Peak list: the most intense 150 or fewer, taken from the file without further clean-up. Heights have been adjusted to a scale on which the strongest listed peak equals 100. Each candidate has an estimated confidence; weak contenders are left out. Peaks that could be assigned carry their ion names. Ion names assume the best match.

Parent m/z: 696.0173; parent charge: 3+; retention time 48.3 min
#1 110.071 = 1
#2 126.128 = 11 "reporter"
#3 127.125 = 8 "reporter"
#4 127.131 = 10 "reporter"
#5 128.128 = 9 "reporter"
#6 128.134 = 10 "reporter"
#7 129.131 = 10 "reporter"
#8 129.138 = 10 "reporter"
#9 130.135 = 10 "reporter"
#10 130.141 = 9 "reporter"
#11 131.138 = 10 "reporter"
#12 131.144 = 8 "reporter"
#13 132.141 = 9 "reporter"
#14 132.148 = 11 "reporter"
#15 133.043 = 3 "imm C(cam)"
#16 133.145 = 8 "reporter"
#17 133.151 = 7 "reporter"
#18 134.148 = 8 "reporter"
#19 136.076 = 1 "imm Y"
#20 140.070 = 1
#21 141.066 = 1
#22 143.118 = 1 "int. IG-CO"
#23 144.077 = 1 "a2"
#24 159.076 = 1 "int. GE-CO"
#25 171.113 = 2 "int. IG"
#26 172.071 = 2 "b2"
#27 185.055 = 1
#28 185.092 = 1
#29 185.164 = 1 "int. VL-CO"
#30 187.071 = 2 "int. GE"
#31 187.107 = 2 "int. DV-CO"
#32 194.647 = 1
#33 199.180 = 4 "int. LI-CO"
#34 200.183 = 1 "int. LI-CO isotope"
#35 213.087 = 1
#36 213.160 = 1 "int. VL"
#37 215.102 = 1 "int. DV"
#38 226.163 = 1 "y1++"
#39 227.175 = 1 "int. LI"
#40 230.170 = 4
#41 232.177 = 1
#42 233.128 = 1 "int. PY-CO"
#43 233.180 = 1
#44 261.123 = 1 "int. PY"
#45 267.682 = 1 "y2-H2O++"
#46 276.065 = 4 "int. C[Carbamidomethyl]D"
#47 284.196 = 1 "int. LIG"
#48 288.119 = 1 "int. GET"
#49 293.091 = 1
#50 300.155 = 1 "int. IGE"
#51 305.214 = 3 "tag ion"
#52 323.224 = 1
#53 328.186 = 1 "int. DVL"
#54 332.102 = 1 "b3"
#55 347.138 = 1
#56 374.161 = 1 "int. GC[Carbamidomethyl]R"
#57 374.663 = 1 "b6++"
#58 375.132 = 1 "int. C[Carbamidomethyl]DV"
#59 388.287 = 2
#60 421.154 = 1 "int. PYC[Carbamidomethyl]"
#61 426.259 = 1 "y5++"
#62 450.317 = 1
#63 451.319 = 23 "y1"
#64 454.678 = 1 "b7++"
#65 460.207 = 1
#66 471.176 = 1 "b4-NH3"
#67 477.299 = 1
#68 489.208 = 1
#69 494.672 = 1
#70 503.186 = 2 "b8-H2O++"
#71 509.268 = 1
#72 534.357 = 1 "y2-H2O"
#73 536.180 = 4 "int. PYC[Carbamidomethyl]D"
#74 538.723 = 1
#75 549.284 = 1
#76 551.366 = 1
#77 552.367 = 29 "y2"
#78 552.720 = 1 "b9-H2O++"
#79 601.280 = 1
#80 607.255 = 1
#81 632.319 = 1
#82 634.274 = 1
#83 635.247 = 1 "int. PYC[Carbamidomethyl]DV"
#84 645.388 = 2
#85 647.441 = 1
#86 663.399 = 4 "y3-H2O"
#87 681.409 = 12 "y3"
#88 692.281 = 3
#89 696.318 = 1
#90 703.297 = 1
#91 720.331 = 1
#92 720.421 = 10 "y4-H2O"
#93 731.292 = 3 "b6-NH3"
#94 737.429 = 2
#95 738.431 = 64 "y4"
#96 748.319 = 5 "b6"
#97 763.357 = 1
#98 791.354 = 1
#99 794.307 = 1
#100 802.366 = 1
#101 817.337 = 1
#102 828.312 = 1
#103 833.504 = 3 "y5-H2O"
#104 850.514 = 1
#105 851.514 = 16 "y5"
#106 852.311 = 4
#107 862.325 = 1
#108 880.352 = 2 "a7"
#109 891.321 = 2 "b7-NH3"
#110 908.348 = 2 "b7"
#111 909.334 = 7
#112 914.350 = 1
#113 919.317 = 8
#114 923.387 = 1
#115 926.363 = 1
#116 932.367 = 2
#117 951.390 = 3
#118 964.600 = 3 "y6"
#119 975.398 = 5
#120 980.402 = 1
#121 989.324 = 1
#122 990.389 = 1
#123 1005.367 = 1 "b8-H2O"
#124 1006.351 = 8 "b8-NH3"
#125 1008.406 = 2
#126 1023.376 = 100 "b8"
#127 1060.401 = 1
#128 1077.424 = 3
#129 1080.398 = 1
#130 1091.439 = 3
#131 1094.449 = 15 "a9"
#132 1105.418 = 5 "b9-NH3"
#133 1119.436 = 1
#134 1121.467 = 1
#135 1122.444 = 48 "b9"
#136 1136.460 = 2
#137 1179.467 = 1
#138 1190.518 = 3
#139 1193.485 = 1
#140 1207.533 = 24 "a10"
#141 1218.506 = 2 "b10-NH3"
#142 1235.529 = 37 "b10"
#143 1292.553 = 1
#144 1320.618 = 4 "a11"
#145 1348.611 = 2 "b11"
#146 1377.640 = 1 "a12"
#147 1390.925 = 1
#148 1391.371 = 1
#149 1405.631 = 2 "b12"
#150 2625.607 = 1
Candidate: NGC[Carbamidomethyl]RPYC[Carbamidomethyl]DVLIGETK[TMTpro] (99%)
Elemental formula: C82[13C]7H145N23[15N]2O28S2
Monoisotopic mass: 2085.0308 Da
Backbone bonds with an ion: 11 of 14
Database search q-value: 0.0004
Source protein: Auxilin (Dnajc6, A0A8I6AMT9)
Species: Rattus norvegicus
Residues the ladder does not order: N1-G2, R4-Y6

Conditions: The sample derives from Rattus norvegicus. Conditions of this sample: material: hippocampus; time: young adult (8 weeks old at start); tmt mix: ethanol gavage and water gavage rats; fraction: 17. The proteins underwent trypsin digestion. Source instrument: Q Exactive HF.